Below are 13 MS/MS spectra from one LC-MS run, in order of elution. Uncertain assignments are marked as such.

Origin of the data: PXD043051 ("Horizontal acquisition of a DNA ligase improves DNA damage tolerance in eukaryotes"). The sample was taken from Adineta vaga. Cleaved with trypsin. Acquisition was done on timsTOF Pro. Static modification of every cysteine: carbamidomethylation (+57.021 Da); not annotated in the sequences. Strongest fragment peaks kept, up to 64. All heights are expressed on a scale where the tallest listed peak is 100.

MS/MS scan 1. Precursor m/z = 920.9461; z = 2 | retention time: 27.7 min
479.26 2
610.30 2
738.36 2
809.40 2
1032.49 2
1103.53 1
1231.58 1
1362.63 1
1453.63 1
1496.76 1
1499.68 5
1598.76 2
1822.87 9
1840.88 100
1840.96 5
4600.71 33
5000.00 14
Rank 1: EIVHMQAGQCGNQIGAK, 0.90
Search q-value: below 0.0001
Identified fragments:
1032.49  y10
1103.53  y11
1231.58  y12
1362.63  y13
1499.68  y14
1598.76  y15
479.26  b4
610.30  b5
738.36  b6
809.40  b7
1453.63  b13
1840.88  precursor

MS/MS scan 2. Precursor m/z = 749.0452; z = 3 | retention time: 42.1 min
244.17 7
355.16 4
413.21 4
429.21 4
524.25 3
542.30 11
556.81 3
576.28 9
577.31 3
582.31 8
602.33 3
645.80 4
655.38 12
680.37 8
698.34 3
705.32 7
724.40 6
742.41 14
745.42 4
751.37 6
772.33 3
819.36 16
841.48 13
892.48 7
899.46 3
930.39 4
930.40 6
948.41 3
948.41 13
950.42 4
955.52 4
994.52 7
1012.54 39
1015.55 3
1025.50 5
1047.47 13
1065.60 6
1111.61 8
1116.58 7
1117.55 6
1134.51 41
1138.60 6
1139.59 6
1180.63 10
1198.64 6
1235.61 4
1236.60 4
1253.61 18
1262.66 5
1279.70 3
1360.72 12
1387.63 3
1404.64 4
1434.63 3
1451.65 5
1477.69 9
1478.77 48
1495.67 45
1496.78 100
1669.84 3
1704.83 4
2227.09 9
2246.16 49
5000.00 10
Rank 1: KGDQLLSVNGVSVENEYHEK, 0.99
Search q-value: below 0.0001
Identified fragments:
413.21  y3
576.28  y4
705.32  y5
819.36  y6
948.41  y7
1047.47  y8
524.25  y8²⁺
1134.51  y9
645.80  y11²⁺
1404.64  y12
429.21  b4
542.30  b5
655.38  b6
742.41  b7
841.48  b8
955.52  b9
1012.54  b10
1111.61  b11
1198.64  b12
1669.84  b16
930.39  y7-H2O
1387.63  y12-NH3
724.40  b7-H2O
994.52  b10-H2O
1180.63  b12-H2O
1279.70  b13-H2O

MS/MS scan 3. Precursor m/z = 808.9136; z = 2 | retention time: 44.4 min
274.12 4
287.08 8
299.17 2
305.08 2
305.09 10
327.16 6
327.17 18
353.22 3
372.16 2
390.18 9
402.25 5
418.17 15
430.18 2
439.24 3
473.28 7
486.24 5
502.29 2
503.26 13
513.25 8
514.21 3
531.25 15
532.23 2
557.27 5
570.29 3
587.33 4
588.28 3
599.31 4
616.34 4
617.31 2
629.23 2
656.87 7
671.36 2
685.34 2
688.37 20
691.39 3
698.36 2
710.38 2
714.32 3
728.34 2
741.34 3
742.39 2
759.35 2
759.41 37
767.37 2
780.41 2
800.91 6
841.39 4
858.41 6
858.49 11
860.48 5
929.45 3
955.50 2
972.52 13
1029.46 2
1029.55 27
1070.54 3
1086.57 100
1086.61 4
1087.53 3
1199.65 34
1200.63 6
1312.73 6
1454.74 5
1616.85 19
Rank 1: GSCLIGGNVATNAGGLR, 0.99
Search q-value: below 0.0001
Identified fragments:
402.25  y4
473.28  y5
587.33  y6
688.37  y7
759.41  y8
858.49  y9
972.52  y10
1029.55  y11
1086.57  y12
1199.65  y13
1312.73  y14
656.87  y14²⁺
780.41  y16²⁺
305.09  b3
418.17  b4
531.25  b5
588.28  b6
759.35  b8
858.41  b9
929.45  b10
955.50  y10-NH3
287.08  b3-H2O
513.25  b5-H2O
741.34  b8-H2O
841.39  b9-NH3
390.18  a4
503.26  a5
274.12  internal CL
299.17  internal AGGL

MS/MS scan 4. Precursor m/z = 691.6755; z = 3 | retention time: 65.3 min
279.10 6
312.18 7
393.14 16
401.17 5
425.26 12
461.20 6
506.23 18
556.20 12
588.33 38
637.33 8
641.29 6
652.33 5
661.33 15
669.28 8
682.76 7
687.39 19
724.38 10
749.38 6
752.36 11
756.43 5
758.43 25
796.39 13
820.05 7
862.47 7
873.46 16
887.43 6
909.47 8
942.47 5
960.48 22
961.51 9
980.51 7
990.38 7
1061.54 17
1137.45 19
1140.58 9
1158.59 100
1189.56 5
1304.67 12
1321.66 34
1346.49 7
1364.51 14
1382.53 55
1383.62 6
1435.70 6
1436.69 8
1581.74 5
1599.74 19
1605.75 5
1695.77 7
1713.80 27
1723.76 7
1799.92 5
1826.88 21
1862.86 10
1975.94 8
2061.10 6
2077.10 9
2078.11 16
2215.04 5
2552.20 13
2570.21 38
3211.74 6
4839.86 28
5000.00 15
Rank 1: FVINYDYPTSDAVYIHR, 0.99
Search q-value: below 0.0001
Identified fragments:
312.18  y2
425.26  y3
588.33  y4
687.39  y5
758.43  y6
873.46  y7
960.48  y8
1061.54  y9
1158.59  y10
1321.66  y11
661.33  y11²⁺
1436.69  y12
1599.74  y13
1713.80  y14
1826.88  y15
637.33  b5
752.36  b6
942.47  y8-H2O
1140.58  y10-H2O
652.33  y11-H2O²⁺
1581.74  y13-H2O
1695.77  y14-H2O
279.10  internal YD
393.14  internal NYD
401.17  internal PTSD
506.23  internal INYD
556.20  internal NYDY

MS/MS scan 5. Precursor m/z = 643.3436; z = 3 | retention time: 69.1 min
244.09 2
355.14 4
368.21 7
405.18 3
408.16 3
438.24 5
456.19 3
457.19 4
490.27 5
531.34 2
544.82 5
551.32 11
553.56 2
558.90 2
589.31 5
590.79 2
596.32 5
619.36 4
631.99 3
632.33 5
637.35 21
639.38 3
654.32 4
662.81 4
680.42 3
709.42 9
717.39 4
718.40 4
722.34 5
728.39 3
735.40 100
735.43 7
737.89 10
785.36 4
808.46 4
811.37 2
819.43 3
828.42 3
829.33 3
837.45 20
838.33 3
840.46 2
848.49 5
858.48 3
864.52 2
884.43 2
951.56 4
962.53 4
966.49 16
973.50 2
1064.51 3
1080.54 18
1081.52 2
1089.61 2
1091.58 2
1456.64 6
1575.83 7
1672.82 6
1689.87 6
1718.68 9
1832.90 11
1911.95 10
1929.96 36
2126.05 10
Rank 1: KIFTFAEENLPSLGYAK, 0.90
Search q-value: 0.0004
Identified fragments:
438.24  y4
551.32  y5
735.40  y7
368.21  y7²⁺
848.49  y8
962.53  y9
1091.58  y10
837.45  b7
966.49  b8
1080.54  b9
717.39  y7-H2O
619.36  b5-H2O
819.43  b7-H2O

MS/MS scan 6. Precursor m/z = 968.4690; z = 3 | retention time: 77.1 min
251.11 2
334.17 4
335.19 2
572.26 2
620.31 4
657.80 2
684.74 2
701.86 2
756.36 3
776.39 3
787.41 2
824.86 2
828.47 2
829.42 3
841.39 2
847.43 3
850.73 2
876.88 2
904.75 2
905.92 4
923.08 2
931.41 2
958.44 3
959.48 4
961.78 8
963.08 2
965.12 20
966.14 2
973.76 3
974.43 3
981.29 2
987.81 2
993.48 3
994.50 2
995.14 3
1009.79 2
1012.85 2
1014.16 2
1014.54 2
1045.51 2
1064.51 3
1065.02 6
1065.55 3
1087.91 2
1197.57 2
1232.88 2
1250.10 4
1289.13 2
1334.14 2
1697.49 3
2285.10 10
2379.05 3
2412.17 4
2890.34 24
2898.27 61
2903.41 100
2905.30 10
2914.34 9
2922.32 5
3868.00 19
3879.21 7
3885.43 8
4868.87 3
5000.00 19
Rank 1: IGYASQGVAFVPISGWHGDNMIEPTEK, 0.90
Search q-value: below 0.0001
Identified fragments:
905.92  y16²⁺
1064.51  y19²⁺
2412.17  y22
1250.10  y23²⁺
334.17  b3
620.31  b6
776.39  b8
847.43  b9
994.50  b10
1197.57  y22-H2O²⁺
829.42  b9-H2O
2903.41  precursor

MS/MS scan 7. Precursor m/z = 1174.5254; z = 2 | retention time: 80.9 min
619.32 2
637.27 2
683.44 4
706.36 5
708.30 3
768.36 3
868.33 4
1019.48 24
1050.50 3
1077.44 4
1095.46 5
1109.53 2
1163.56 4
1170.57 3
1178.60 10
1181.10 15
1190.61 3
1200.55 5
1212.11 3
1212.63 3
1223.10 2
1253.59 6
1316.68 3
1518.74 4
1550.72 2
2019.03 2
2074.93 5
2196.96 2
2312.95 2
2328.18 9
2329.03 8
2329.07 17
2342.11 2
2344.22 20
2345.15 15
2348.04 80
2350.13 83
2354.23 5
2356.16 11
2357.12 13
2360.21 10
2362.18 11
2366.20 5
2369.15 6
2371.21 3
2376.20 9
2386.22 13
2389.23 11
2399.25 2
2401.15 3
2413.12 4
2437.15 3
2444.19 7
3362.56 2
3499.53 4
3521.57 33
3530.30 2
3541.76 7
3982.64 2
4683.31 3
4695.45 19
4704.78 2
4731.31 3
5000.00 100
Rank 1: CLSEFACNISFPDTSMEAIR, 0.90
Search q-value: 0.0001
Identified fragments:
619.32  y5
706.36  y6
1019.48  y9
1253.59  y11
2074.93  y18
637.27  b5
708.30  b6
868.33  b7
1095.46  b9
1077.44  b9-H2O
2348.04  precursor

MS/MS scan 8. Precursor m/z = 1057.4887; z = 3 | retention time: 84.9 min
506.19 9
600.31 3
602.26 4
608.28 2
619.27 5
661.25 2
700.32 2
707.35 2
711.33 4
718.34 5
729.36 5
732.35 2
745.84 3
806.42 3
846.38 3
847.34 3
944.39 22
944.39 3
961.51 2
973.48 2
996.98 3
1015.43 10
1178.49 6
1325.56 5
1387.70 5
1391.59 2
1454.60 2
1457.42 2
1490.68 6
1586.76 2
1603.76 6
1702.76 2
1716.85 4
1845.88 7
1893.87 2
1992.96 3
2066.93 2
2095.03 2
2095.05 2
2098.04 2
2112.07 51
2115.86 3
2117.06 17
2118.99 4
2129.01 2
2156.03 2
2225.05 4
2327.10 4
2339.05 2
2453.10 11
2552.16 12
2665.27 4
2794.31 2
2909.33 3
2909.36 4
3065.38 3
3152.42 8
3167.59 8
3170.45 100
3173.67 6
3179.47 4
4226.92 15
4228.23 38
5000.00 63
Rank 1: NFDEIVNDNSKDVLIEFYAPWCGHCK, 0.99
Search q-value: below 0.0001
Identified fragments:
661.25  y5
847.34  y6
944.39  y7
1015.43  y8
1178.49  y9
1325.56  y10
1454.60  y11
2339.05  y19
2453.10  y20
2552.16  y21
2665.27  y22
2794.31  y23
2909.33  y24
506.19  b4
619.27  b5
718.34  b6
1391.59  b12
1490.68  b13
745.84  b13²⁺
1603.76  b14
1716.85  b15
1845.88  b16
1992.96  b17
996.98  b17²⁺
2156.03  b18
3170.45  precursor

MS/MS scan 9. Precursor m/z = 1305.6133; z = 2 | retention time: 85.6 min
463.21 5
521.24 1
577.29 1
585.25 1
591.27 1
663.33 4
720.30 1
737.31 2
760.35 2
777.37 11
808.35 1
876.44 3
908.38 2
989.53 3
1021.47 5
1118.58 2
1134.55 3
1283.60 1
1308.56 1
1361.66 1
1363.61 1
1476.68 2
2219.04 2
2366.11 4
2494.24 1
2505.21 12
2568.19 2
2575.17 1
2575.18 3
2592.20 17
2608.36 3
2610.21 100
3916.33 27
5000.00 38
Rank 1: MLFESEGNILDNEELVNSLNDSK, 0.99
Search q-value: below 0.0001
Identified fragments:
463.21  y4
663.33  y6
777.37  y7
876.44  y8
989.53  y9
1118.58  y10
1361.66  y12
1476.68  y13
2219.04  y20
2366.11  y21
521.24  b4
737.31  b6
908.38  b8
1021.47  b9
1134.55  b10
1363.61  b12
760.35  y7-NH3
2610.21  precursor

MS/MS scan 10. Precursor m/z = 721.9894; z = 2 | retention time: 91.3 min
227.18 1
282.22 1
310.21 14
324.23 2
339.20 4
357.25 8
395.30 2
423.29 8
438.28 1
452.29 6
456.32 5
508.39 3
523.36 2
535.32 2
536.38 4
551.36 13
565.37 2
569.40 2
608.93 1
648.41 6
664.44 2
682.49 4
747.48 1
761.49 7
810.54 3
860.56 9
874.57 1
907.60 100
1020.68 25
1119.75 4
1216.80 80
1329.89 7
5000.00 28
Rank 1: ILPVIPQLIVPIK, 0.99
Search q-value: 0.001
Identified fragments:
357.25  y3
456.32  y4
569.40  y5
682.49  y6
810.54  y7
907.60  y8
1020.68  y9
1119.75  y10
1216.80  y11
1329.89  y12
227.18  b2
324.23  b3
423.29  b4
536.38  b5
761.49  b7
874.57  b8
395.30  a4
508.39  a5
310.21  internal LPV
339.20  internal IPQ
438.28  internal VIPQ
452.29  internal IPQL
535.32  internal PVIPQ
551.36  internal PQLIV
648.41  internal PVIPQL

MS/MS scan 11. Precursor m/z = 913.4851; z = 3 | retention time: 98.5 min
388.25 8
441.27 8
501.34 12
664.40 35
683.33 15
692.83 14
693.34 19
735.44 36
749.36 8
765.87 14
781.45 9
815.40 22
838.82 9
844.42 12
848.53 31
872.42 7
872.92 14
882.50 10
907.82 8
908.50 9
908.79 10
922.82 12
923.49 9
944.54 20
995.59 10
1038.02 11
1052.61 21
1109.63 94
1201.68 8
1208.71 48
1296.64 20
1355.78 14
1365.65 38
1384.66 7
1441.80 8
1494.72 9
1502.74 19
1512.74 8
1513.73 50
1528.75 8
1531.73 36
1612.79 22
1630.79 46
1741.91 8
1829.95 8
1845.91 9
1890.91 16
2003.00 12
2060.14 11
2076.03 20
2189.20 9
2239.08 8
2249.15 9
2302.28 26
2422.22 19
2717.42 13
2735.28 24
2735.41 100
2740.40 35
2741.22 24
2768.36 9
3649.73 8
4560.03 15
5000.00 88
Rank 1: KPLDIVDTNGAGDSFVGGFLAYLALGK, 0.99
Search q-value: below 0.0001
Identified fragments:
388.25  y4
501.34  y5
664.40  y6
735.44  y7
848.53  y8
995.59  y9
1052.61  y10
1109.63  y11
1208.71  y12
1355.78  y13
781.45  b7
882.50  b8
1296.64  b13
765.87  b15²⁺
815.40  b16²⁺
872.42  b18²⁺
1890.91  b19
1038.02  b21²⁺
2422.22  b24
1365.65  b14-H2O
683.33  b14-H2O²⁺
1512.74  b15-H2O
1513.73  b15-NH3
1612.79  b16-NH3
907.82  precursor-NH3³⁺
441.27  internal LDIV
872.92  b18²⁺ M+1

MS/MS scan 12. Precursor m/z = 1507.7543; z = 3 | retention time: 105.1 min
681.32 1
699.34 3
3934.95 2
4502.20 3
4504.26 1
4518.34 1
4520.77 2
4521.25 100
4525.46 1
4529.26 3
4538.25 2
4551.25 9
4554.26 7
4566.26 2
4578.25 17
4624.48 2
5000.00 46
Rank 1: EGINWVFVDFGMDLQACLDLIEKPMGILSILEEECIVPK, 0.60
Identified fragments:
699.34  b6
4521.25  precursor

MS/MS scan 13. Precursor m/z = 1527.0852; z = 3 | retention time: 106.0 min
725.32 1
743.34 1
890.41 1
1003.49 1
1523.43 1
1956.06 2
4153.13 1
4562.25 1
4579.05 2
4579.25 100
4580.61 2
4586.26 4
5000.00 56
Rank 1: EGIQWEFIDFGMDLQACIDLIEKPMGILSILEEECIVPK, 0.60
Identified fragments:
1956.06  y17
743.34  b6
890.41  b7
1003.49  b8
725.32  b6-H2O
4579.25  precursor